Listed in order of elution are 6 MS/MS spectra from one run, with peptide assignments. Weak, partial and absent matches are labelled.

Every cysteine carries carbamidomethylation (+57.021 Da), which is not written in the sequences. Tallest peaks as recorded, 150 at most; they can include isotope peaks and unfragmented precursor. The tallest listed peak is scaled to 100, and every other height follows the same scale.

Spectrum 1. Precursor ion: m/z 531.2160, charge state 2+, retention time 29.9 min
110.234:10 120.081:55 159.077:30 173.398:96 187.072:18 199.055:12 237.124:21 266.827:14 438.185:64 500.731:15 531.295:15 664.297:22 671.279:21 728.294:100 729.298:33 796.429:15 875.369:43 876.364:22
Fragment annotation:
imm F 120.081
a2 159.077
b2 187.072
y7^2 438.185
y6-CH4SO 664.297
y5 671.279
y6 728.294
y6 M+1 729.298
y7 875.369
Possible sequences:
1) DAFGDM(+15.99)DFK (confidence 75%)

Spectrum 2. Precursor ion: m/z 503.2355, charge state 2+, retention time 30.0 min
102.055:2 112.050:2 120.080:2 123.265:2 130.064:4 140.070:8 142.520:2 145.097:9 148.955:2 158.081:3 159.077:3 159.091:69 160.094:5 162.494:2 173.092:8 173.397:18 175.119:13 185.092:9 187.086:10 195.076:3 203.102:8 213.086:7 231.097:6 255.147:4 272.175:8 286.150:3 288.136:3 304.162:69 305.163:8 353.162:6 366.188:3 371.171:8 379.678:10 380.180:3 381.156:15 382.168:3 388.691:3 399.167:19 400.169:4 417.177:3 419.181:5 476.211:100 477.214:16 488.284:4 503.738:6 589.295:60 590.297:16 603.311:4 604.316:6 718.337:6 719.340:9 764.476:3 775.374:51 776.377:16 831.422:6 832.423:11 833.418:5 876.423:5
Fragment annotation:
a1 102.055
imm W 159.091
imm W M+1 160.094
y1 175.119
a2 203.102
b2-H2O 213.086
b2 231.097
y2-H2O 286.150
int. TW 288.136
y2 304.162
y2 M+1 305.163
y6-NH3^2 379.678
y6-NH3^2 M+1 380.180
b3-H2O 399.167
b3-H2O M+1 400.169
b3 417.177
y4 476.211
y4 M+1 477.214
y5 589.295
y5 M+1 590.297
y6 775.374
y6 M+1 776.377
y7 876.423
Possible sequences:
1) ETWLGDER (confidence 99%)
Elemental formula: C43H64N12O16
Bond coverage: 6 of 7
Protein: Catalase-peroxidase (katG, A0A0D8FQQ1)
Protein's organism: Ferrimicrobium acidiphilum
Order taken from the database: G5-D6

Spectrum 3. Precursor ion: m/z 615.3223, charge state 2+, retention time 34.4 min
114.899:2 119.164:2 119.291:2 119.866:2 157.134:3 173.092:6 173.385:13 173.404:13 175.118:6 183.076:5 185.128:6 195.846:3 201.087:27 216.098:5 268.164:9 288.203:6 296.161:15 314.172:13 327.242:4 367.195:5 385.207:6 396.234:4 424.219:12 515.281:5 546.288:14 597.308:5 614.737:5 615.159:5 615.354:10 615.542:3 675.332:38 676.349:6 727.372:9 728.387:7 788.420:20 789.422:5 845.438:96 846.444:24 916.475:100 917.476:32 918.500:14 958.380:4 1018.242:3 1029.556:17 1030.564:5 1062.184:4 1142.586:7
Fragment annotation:
int. AI-CO 157.134
a2 173.092
y1 175.118
b2-H2O 183.076
int. AI 185.128
b2 201.087
y2 288.203
b3-H2O 296.161
b3 314.172
b4-H2O 367.195
b4 385.207
b5-H2O 424.219
y9^2 515.281
y4 546.288
y5 675.332
y6 788.420
y6 M+1 789.422
y7 845.438
y7 M+1 846.444
y8 916.475
y8 M+1 917.476
y9 1029.556
y9 M+1 1030.564
Possible sequences:
1) Q(+0.98)AIAGLEEQ(+0.98)IR (confidence 99%)
Elemental formula: C52H88N14O20
Bond coverage: 8 of 10
Protein: Putative zinc ribbon domain protein (FEAC_15470, A0A0D8FU14)
Protein's organism: Ferrimicrobium acidiphilum
Order taken from the database: Q1-A2, E8-Q9

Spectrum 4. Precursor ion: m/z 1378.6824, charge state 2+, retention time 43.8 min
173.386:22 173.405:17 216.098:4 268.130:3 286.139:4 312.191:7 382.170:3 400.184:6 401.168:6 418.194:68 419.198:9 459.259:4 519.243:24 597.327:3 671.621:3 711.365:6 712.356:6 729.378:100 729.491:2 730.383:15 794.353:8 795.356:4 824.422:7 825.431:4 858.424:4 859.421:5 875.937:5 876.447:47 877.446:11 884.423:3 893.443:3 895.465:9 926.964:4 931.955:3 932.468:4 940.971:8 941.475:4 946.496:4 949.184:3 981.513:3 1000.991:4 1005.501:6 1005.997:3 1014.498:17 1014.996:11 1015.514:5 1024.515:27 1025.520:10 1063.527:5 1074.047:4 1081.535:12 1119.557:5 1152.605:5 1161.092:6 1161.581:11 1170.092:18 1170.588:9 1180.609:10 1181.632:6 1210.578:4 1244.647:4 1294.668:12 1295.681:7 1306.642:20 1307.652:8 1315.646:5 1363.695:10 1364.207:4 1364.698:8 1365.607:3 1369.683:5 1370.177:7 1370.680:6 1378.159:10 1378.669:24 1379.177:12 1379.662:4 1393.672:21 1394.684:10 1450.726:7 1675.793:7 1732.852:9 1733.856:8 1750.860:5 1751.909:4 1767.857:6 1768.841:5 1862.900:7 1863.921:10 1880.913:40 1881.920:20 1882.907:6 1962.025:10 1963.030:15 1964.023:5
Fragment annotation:
y2-H2O 216.098
int. TPS-H2O 268.130
int. TPS 286.139
int. PLT 312.191
y4-H2O 400.184
y4-NH3 401.168
y4 418.194
y4 M+1 419.198
int. FPLT 459.259
y5 519.243
int. PLTPST 597.327
y7-H2O 711.365
y7-NH3 712.356
y7 729.378
y7 M+1 730.383
b8 824.422
b8 M+1 825.431
y8-H2O 858.424
y8-NH3 859.421
y8 876.447
y8 M+1 877.446
b18^2 884.423
b9 895.465
b19-H2O^2 931.955
b19^2 940.971
b19^2 M+1 941.475
b20-H2O^2 1005.501
b20-H2O^2 M+1 1005.997
b20^2 1014.498
b20^2 M+1 1014.996
b10 1024.515
b10 M+1 1025.520
b11-H2O 1063.527
b11 1081.535
b22^2 1119.557
y10 1152.605
b23-H2O^2 1161.092
b23-NH3^2 1161.581
b23^2 1170.092
b23^2 M+1 1170.588
b14 1306.642
b14 M+1 1307.652
y12 1363.695
y12 M+1 1364.698
prec-H2O^2 1369.683
prec-H2O^2 M+1 1370.177
prec-H2O^2 M+2 1370.680
b15 1393.672
b15 M+1 1394.684
y13 1450.726
y17 1732.852
y17 M+1 1733.856
b18 1767.857
b19-H2O 1862.900
b19-NH3 1863.921
b19 1880.913
b19 M+1 1881.920
Possible sequences:
1) VKGGTAYFAEGPGASPNYIFPLTPSTN (confidence 90%)
Elemental formula: C127H186N30O39
Bond coverage: 12 of 26
Protein: Periplasmic oligopeptide-binding protein (oppA, A0A0D8FXN5)
Protein's organism: Ferrimicrobium acidiphilum
Order taken from the database: V1-F8, P12-A14, P16-N17, P21-L22, P24-N27

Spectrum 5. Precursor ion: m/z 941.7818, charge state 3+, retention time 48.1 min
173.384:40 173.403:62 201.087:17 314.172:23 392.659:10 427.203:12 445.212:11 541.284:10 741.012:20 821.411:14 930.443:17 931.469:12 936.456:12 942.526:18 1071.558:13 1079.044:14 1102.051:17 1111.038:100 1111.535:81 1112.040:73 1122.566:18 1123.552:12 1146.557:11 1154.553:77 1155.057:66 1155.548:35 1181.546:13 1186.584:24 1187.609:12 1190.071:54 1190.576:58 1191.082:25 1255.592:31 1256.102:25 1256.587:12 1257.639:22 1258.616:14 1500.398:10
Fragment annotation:
b2 201.087
b3 314.172
b4-H2O 427.203
b4 445.212
y7 821.411
y16^2 931.469
y9 1071.558
y19-CH4SO^2 1079.044
y19^2 1111.038
y19^2 M+1 1111.535
y19^2 M+2 1112.040
y20^2 1154.553
y20^2 M+1 1155.057
y21-NH3^2 1181.546
y10 1186.584
y21^2 1190.071
y21^2 M+1 1190.576
y21^2 M+2 1191.082
y22^2 1255.592
y22^2 M+1 1256.102
y11 1257.639
Possible sequences:
1) EALMASPFDFSELQAN(+0.98)HILDM(+15.99)TLGR (confidence 85%)
Elemental formula: C123H191N31O41S2
Bond coverage: 10 of 24
Protein: DNA topoisomerase (ATP-hydrolyzing) (gyrA, A0A0D8FTI6)
Protein's organism: Ferrimicrobium acidiphilum
Order taken from the database: E1-A2, P7-D9, F10-Q14, H17-I18, L19-R25

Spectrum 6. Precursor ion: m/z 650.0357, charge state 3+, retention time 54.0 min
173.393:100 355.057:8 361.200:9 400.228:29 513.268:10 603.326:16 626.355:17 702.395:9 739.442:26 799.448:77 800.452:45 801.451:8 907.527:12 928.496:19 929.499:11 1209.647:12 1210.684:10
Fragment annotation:
y2 361.200
y6^2 400.228
b6 513.268
y4 603.326
b7 626.355
y5 702.395
b8 739.442
y6 799.448
y6 M+1 800.452
y6 M+2 801.451
b10 907.527
y7 928.496
y7 M+1 929.499
Possible sequences:
1) AGAAELLLPALQ(+0.98)PVEIWR (confidence 90%)
Elemental formula: C91H146N22O25
Bond coverage: 9 of 17
Protein: Proline--tRNA ligase (proS, A0A0D8FWE4)
Protein's organism: Ferrimicrobium acidiphilum
Order taken from the database: A1-L6, P9-A10, E15-I16, W17-R18

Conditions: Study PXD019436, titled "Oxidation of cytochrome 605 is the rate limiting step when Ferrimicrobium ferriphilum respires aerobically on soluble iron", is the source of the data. Organism(s): Ferrimicrobium acidiphilum DSM 19497. Peptides were generated by digestion with trypsin. These are HCD spectra acquired on Orbitrap Fusion.